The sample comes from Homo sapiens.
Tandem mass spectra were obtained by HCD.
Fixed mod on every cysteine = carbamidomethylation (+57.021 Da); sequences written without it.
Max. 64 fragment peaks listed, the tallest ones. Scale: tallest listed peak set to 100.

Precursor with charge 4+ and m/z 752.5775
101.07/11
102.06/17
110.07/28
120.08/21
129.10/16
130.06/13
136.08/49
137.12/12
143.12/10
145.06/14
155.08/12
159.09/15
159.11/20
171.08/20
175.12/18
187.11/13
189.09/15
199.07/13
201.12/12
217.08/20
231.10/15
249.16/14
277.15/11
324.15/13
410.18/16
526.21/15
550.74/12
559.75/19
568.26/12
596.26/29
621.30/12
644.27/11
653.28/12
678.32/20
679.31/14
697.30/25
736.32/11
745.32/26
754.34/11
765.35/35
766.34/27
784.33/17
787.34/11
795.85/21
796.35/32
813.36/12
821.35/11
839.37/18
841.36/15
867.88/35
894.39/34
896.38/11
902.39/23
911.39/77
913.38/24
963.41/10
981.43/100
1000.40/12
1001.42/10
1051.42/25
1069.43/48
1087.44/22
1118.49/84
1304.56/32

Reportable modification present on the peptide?
Negative.

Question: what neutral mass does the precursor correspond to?
3006.281 Da, where the mass equals 4 times (m/z − 1.00728).

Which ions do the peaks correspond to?
| m/z | ion |
|---|---|
| 981.43 | y9 |
| 1118.49 | y10 |
| 911.39 | y17(2+) |
| 1069.43 | b11-18 |
| 765.35 | y7 |
| 867.88 | y16(2+) |
| 894.39 | y8 |
| 1304.56 | y11 |
| 796.35 | b24(3+) |
| 596.26 | b6 |
| 110.07 | imm(H) |
| 745.32 | y13(2+) |
| 697.30 | b7 |
| 913.38 | b9 |
| 902.39 | y17-18(2+) |
| 1087.44 | b11 |
| 795.85 | y14(2+) |
| 120.08 | imm(F) |
| 159.11 | int SV-28 |
| 171.08 | int TS-18 |
| 678.32 | y6 |
| 217.08 | int SE |
| 559.75 | y10(2+) |
| 839.37 | y15(2+) |
| 784.33 | b8 |
| 102.06 | imm(E) |
| 410.18 | b5 |
| 189.09 | int TS |
| 231.10 | y2 |
| 159.09 | imm(W) |
| 145.06 | b2 |
| 324.15 | int HW |
| 187.11 | int SV |
| 199.07 | int SE-18 |
| 550.74 | y10-18(2+) |
| 621.30 | y5 |
| 1000.40 | b10 |
| 568.26 | a6 |
| 101.07 | imm(Q) |
| 736.32 | y13-18(2+) |
| 644.27 | y11-17(2+) |
| 787.34 | y14-17(2+) |
| 963.41 | y9-18 |

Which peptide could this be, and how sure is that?
GSAGHWTSESSVSGSTGQWHSESGSFRPD
Assignment confidence: very high

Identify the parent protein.
Fibrinogen alpha chain (FGA, P02671), residues 368 to 396.

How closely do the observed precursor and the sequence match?
Calc. m/z 752.5764, error +1.5 ppm.